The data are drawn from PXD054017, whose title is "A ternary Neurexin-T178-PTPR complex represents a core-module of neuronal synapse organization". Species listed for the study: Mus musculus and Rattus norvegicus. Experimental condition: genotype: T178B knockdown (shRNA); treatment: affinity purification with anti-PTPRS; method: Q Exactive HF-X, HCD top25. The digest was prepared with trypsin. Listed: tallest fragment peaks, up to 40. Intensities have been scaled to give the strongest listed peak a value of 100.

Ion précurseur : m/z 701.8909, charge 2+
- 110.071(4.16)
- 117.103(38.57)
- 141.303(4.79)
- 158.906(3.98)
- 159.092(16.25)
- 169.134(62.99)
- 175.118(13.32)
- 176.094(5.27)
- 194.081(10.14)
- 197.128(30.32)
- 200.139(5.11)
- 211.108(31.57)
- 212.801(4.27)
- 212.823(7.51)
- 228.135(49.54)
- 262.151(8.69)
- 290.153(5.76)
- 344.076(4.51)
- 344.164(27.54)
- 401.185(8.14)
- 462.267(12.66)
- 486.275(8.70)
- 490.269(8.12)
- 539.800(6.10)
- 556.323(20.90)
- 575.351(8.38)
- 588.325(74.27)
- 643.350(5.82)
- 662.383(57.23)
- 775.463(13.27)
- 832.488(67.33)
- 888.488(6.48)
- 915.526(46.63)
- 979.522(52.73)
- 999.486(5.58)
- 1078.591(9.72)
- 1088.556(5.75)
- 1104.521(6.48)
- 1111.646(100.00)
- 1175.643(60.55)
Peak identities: 175.118 = y1, 262.151 = y2, 462.267 = y4, 575.351 = y5, 662.383 = y6, 775.463 = y7, 832.488 = y8, 979.522 = y9, 490.269 = y9^2, 1078.591 = y10, 539.800 = y10^2, 1175.643 = y11, 588.325 = y11^2, 228.135 = b2, 915.526 = y9-CH4SO, 1111.646 = y11-CH4SO, 556.323 = y11-CH4SO^2, 643.350 = y12-H2O^2, 211.108 = b2-NH3, 200.139 = a2, 169.134 = int(PV-CO), 197.128 = int(PV), 344.164 = int(PVM(ox)), 401.185 = int(PVM(ox)G)
Peptide call: VQPVM(ox)GISLSLSR (prob. 0.99)
Molecular formula: C60H107N17O19S
Calculated monoisotopic mass: 1401.7650 Da
Error: +1.6 ppm
Explained intensity: 85%
Observed mass: 1401.767 Da